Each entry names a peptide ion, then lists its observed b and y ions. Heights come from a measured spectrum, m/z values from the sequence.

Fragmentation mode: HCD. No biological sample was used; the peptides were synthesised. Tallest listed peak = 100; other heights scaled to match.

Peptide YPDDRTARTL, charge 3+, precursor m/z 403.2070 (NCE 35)
132.10 5 <y1>
233.15 5 <y2>
261.12 1 <b2>
359.22 33 <y6^2>
389.25 2 <y3>
416.74 100 <y7^2>
460.29 7 <y4>
474.25 47 <y8^2>
522.78 79 <y9^2>
561.34 14 <y5>

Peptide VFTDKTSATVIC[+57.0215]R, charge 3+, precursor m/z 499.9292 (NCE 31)
175.12 68 <y1>
247.14 32 <b2>
335.15 29 <y2>
448.23 100 <y3>
518.28 37 <y9^2>
547.30 53 <y4>
575.80 16 <y10^2>
626.32 79 <y11^2>
648.35 47 <y5>
692.36 21 <b6>
699.86 70 <y12^2>
719.39 22 <y6>
806.42 68 <y7>
850.43 8 <b8>
907.47 75 <y8>
1035.56 7 <y9>

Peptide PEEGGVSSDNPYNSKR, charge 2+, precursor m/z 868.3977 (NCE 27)
175.12 22 <y1>
227.10 41 <b2>
303.21 4 <y2>
356.15 39 <b3>
390.25 13 <y3>
413.17 11 <b4>
470.19 14 <b5>
504.29 13 <y4>
569.26 36 <b6>
584.27 3 <y10^2>
633.81 1 <y11^2>
656.29 11 <b7>
662.32 4 <y12^2>
667.35 5 <y5>
690.83 20 <y13^2>
743.32 3 <b8>
755.35 69 <y14^2>
764.40 54 <y6>
819.87 21 <y15^2>
858.35 40 <b9>
878.45 65 <y7>
972.39 17 <b10>
993.47 19 <y8>
1080.51 37 <y9>
1167.54 100 <y10>
1232.51 3 <b12>
1266.61 15 <y11>
1323.63 17 <y12>
1346.55 4 <b13>
1380.65 37 <y13>
1433.58 1 <b14>
1509.69 26 <y14>
1561.68 9 <b15>
1638.74 3 <y15>

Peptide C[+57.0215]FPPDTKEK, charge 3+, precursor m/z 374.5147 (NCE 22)
147.11 23 <y1>
253.15 46 <y4^2>
276.16 3 <y2>
308.11 8 <b2>
359.19 17 <y6^2>
407.72 100 <y7^2>
481.25 10 <y8^2>
505.30 5 <y4>
617.24 3 <b5>
620.33 8 <y5>
717.38 15 <y6>

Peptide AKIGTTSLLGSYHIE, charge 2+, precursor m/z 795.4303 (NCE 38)
148.06 22 <y1>
200.14 100 <b2>
261.14 15 <y2>
313.22 38 <b3>
370.24 7 <b4>
398.20 74 <y3>
561.27 16 <y4>
648.30 10 <y5>
665.36 6 <b13^2>
705.32 27 <y6>
772.46 5 <b8>
818.40 18 <y7>
931.49 5 <y8>
1018.52 13 <y9>
1029.59 7 <b11>
1119.57 8 <y10>
1277.64 16 <y12>
1390.72 6 <y13>

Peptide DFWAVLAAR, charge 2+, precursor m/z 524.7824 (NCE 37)
175.12 18 <y1>
215.64 1 <y4^2>
246.16 6 <y2>
263.10 10 <b2>
317.19 16 <y3>
430.28 41 <y4>
449.18 11 <b3>
520.22 8 <b4>
529.35 61 <y5>
600.38 100 <y6>
619.29 1 <b5>
786.46 44 <y7>

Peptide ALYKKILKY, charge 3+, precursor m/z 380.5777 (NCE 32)
182.08 93 <y1>
185.13 32 <b2>
212.13 1 <y3^2>
268.68 3 <y4^2>
310.18 100 <y2>
332.72 4 <y5^2>
348.19 2 <b3>
359.24 1 <b6^2>
396.77 50 <y6^2>
423.26 42 <y3>
476.29 1 <b4>
478.30 72 <y7^2>
479.83 3 <b8^2>
534.84 22 <y8^2>
536.34 18 <y4>
604.38 3 <b5>
664.44 51 <y5>
717.47 2 <b6>
792.53 41 <y6>
830.55 2 <b7>
955.60 7 <y7>

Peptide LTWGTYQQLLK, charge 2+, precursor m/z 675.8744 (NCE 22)
147.11 19 <y1>
215.14 23 <b2>
260.20 19 <y2>
373.28 5 <y3>
458.24 6 <b4>
501.34 6 <y4>
559.29 4 <b5>
568.81 100 <y9^2>
619.33 13 <y10^2>
629.40 6 <y5>
792.46 11 <y6>
850.41 5 <b7>
893.51 13 <y7>
950.53 43 <y8>
1091.55 7 <b9>
1136.61 33 <y9>
1204.64 7 <b10>

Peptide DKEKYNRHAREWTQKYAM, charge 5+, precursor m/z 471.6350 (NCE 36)
150.06 100 <y1>
187.09 1 <b3^2>
221.10 18 <y2>
244.13 13 <b2>
312.16 2 <b7^3>
320.66 1 <y5^2>
332.67 1 <b5^2>
357.85 1 <b8^3>
371.18 1 <y6^2>
373.17 10 <b3>
384.16 1 <y3>
433.56 2 <b10^3>
467.74 4 <b7^2>
474.23 6 <y11^3>
476.58 8 <b11^3>
501.27 12 <b4>
512.25 28 <y4>
526.26 4 <y12^3>
536.27 7 <b8^2>
538.60 3 <b12^3>
564.28 3 <y13^3>
572.29 11 <b13^3>
614.97 8 <b14^3>
618.63 2 <y14^3>
640.31 4 <y5>
649.84 2 <b10^2>
657.67 8 <b15^3>
664.33 2 <b5>
714.36 3 <b11^2>
857.92 2 <b13^2>
921.95 7 <b14^2>
986.00 1 <b15^2>

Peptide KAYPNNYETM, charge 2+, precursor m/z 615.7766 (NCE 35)
150.06 100 <y1>
200.14 15 <b2>
251.11 96 <y2>
344.67 4 <b6^2>
363.20 47 <b3>
426.21 3 <b7^2>
574.30 12 <b5>
688.34 45 <b6>
851.40 22 <b7>
868.35 4 <y7>
980.45 27 <b8>
1081.49 4 <b9>

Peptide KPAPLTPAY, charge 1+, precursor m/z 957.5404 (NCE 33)
226.15 10 <b2>
253.12 6 <y2>
297.19 35 <b3>
350.17 81 <y3>
394.24 6 <b4>
451.22 26 <y4>
507.33 22 <b5>
608.38 100 <b6>
661.36 39 <y6>
732.39 8 <y7>
776.47 9 <b8>
829.45 9 <y8>

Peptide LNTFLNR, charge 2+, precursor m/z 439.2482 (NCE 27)
175.12 7 <y1>
228.13 36 <b2>
275.16 4 <y4^2>
289.16 13 <y2>
325.68 2 <y5^2>
329.18 8 <b3>
382.71 1 <y6^2>
402.25 45 <y3>
476.25 1 <b4>
549.31 44 <y4>
650.36 100 <y5>
764.40 44 <y6>

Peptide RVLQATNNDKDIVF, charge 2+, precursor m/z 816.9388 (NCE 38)
166.09 4 <y1>
256.18 7 <b2>
265.15 5 <y2>
369.26 18 <b3>
449.25 3 <b8^2>
497.32 29 <b4>
506.76 2 <b9^2>
568.36 22 <b5>
570.81 4 <b10^2>
628.32 100 <b11^2>
669.40 17 <b6>
684.87 7 <b12^2>
783.45 18 <b7>
897.49 14 <b8>
1012.52 43 <b9>
1140.61 5 <b10>
1255.64 8 <b11>

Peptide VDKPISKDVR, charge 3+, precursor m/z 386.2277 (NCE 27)
175.12 5 <y1>
215.10 12 <b2>
259.16 3 <y4^2>
274.19 100 <y2>
277.17 1 <b5^2>
302.67 5 <y5^2>
343.20 1 <b3>
359.22 2 <y6^2>
384.73 1 <b7^2>
389.21 21 <y3>
407.74 88 <y7^2>
440.25 1 <b4>
442.25 5 <b8^2>
471.79 51 <y8^2>
517.31 8 <y4>
529.30 83 <y9^2>
553.33 2 <b5>
604.34 33 <y5>
640.37 2 <b6>
717.43 11 <y6>
814.48 70 <y7>